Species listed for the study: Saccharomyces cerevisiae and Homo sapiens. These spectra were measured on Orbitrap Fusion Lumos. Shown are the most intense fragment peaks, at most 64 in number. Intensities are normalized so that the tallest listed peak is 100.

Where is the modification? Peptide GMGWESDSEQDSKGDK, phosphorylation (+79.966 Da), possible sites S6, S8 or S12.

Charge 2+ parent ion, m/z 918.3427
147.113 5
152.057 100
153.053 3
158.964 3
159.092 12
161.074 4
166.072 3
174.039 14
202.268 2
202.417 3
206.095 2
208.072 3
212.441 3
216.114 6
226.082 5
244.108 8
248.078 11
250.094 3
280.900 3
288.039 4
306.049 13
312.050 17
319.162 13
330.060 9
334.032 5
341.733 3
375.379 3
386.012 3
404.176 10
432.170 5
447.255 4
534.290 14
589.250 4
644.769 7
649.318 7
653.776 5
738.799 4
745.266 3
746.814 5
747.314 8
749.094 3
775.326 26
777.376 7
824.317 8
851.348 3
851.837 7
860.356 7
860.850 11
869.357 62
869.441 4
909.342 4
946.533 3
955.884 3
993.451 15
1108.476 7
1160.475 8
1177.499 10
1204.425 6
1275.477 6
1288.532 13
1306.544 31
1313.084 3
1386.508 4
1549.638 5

It sits on S6: GMGWES[Phospho]DSEQDSKGDK. The assignment to S6 agrees with y9 at 993.451 and y10 at 1108.476, while the assignment to S8 does not. The fragment evidence, y5 at 534.290, y6 at 649.318 and y9 at 993.451, agrees with S6 but not with S12.

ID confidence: 99%
Fragment ions:
y1	147.113
W immonium	159.092
a2	161.074
GW-CO internal	216.114
GW internal	244.108
y3	319.162
a4	404.176
b4	432.170
y4	447.255
y5	534.290
y11-H3PO4^2	589.250
y6	649.318
y12-H3PO4^2	653.776
b7-H3PO4	745.266
y13-H3PO4^2	746.814
y13-H3PO4^2 iso1	747.314
y14-H3PO4^2	775.326
y7	777.376
y14^2	824.317
p-H3PO4^2	869.357
p-H2O^2	909.342
y9	993.451
y10	1108.476
y11-H3PO4	1177.499
b11-H3PO4	1204.425
y11	1275.477
y12-H3PO4	1306.544
y12-H2O	1386.508
y14-H3PO4	1549.638